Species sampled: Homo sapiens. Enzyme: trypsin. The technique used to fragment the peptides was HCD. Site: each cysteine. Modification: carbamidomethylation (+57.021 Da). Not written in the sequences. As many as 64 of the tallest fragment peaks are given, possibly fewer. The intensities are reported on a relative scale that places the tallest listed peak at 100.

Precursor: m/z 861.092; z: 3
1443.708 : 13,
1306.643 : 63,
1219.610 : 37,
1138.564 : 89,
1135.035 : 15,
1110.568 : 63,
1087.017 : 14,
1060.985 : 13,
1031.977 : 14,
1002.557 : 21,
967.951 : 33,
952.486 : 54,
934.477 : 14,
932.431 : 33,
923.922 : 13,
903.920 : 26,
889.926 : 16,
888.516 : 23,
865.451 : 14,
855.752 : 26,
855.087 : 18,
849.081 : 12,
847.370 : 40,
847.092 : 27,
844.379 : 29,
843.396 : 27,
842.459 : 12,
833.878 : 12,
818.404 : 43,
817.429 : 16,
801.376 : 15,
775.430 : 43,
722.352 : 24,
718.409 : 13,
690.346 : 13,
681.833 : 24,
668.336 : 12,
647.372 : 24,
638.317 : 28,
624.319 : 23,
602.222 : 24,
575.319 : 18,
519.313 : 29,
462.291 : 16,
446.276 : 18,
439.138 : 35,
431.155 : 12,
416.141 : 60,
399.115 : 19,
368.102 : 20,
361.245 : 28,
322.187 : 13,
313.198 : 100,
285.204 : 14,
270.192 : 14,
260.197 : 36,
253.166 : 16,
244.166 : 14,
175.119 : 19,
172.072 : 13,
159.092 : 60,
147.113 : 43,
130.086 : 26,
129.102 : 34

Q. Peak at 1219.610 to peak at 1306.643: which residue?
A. Gap of 87.033 observed, consistent with residue mass 87.032 for serine (S).

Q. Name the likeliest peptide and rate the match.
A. (carb)-IRPPPSSSSWHSGCNLGAQGTTLK
Match probability: 0.99

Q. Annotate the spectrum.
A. {"129.102": "a(1)+", "130.086": "y(1)-NH3+", "147.113": "y(1)+", "159.092": "imm. W", "260.197": "y(2)+", "285.204": "a(2)+", "313.198": "b(2)+", "361.245": "y(3)+", "462.291": "y(4)+", "519.313": "y(5)+", "638.317": "b(11)++", "647.372": "y(6)+", "681.833": "b(12)++", "718.409": "y(7)+", "722.352": "y(14)++", "775.430": "y(8)+", "847.370": "b(15)++", "855.087": "precursor-H2O+++", "865.451": "b(8)+", "888.516": "y(9)+", "903.920": "b(16)++", "923.922": "b(17)-NH3++", "932.431": "b(17)++", "934.477": "b(9)-H2O+", "952.486": "b(9)+", "967.951": "b(18)++", "1002.557": "y(10)+", "1031.977": "b(19)++", "1110.568": "a(10)+", "1135.035": "y(22)++", "1138.564": "b(10)+", "1219.610": "y(12)+", "1306.643": "y(13)+", "1443.708": "y(14)+"}

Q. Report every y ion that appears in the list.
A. y1, y2, y3, y4, y5, y6, y7, y8, y9, y10, y12, y13, y14 and y22.

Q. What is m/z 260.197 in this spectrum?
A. What appears at m/z 260.197 is y(2)+, namely the last 2 residues (LK), charge 1+.

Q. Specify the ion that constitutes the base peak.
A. Ion b(2)+ is the peak at m/z 313.198: the first 2 residues (IR), charge 1+.

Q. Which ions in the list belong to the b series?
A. b2, b8, b9, b10, b11, b12, b15, b16, b17, b18 and b19.